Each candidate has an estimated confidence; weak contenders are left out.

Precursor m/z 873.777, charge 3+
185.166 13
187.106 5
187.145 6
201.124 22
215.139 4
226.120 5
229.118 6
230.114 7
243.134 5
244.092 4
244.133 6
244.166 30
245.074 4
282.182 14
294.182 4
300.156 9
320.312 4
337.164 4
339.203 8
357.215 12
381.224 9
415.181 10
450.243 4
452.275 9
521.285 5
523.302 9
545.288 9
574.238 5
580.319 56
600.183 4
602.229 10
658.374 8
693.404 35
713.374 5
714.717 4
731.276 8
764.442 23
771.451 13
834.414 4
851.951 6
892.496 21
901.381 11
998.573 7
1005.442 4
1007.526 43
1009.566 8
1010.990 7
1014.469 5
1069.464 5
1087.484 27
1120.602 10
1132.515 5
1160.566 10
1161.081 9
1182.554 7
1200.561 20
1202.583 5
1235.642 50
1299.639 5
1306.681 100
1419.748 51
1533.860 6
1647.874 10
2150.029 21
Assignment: LSVGLEDEEDIIADLDQALGAAHPK [99%]
Matched intensity: 76%
Bond coverage: 19 of 24
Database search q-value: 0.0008
Source protein: Cystathionine gamma-lyase (cth, F1QPF7)
Location: 379-403
Precursor neutral mass: 2618.309 Da
Residues whose order the peaks leave open: L1-S2, D7-E9, P24-K25
Peaks accounted for: 244.166 -> y2+ | 381.224 -> y3+ | 523.302 -> y5+ | 580.319 -> y6+ | 693.404 -> y7+ | 764.442 -> y8+ | 892.496 -> y9+ | 1007.526 -> y10+ | 1120.602 -> y11+ | 1235.642 -> y12+ | 1306.681 -> y13+ | 1419.748 -> y14+ | 1647.874 -> y16+ | 1010.990 -> y19++ | 2150.029 -> y20+ | 1160.566 -> y22++ | 201.124 -> b2+ | 357.215 -> b4+ | 1087.484 -> b10+ | 1200.561 -> b11+ | 282.182 -> b3-H2O+ | 339.203 -> b4-H2O+ | 1069.464 -> b10-H2O+ | 1182.554 -> b11-H2O+ | 187.106 -> int SV | 215.139 -> int LE-CO | 229.118 -> int DI | 243.134 -> int LE | 244.092 -> int DQ | 245.074 -> int ED | 300.156 -> int GLE | 337.164 -> int GAAH | 415.181 -> int GLED

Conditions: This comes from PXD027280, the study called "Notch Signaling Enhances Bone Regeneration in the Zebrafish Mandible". Sample species: Danio rerio. Recorded for this sample: material: regenerating mandible tissue. Cleaved with trypsin. The measurements were made on Q Exactive HF. Fragments with a clear isotope pattern were recalculated as singly charged ions.